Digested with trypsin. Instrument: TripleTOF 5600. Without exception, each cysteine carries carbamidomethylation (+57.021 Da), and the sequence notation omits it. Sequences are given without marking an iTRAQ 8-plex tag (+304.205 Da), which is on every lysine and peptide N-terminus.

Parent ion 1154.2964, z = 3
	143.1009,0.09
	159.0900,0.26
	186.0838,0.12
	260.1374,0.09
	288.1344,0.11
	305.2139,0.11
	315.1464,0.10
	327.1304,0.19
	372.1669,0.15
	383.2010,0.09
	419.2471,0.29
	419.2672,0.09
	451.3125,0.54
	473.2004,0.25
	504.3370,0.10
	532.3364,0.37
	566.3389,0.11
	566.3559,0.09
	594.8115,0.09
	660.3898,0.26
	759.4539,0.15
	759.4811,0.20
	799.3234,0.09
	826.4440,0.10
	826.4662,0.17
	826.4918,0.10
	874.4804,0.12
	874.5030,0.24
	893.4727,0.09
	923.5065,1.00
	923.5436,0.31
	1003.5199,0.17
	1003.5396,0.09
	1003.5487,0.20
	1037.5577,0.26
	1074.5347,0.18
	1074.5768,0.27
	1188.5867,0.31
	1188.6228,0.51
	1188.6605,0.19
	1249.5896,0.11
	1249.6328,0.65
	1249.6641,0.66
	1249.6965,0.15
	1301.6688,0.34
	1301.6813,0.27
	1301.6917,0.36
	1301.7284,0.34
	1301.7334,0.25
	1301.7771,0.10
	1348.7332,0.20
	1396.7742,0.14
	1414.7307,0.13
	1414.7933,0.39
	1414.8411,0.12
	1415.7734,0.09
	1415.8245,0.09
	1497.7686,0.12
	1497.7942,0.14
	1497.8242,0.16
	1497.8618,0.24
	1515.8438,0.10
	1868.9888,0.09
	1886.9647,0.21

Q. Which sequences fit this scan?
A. NIQVDEANLLTWQGLIVPDNPPYDK
Confidence in the match: 0.99

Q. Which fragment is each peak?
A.
* 159.0900 = immonium W
* 260.1374 = TW-CO internal
* 288.1344 = TW internal
* 305.2139 = intact tag
* 315.1464 = WQ internal
* 327.1304 = PDN internal
* 372.1669 = WQG internal
* 451.3125 = y1
* 473.2004 = PPYD internal
* 504.3370 = a2
* 532.3364 = b2
* 566.3389 = y2
* 660.3898 = b3
* 759.4539 = b4
* 826.4662 = y4
* 874.5030 = b5
* 923.5065 = y5
* 1003.5396 = b6
* 1037.5577 = y6
* 1074.5768 = b7
* 1188.6228 = b8
* 1249.6328 = y8
* 1301.6917 = b9
* 1396.7742 = b10-H2O
* 1414.7933 = b10
* 1497.8242 = b11-H2O
* 1515.8438 = b11
* 1868.9888 = b14-H2O
* 1886.9647 = b14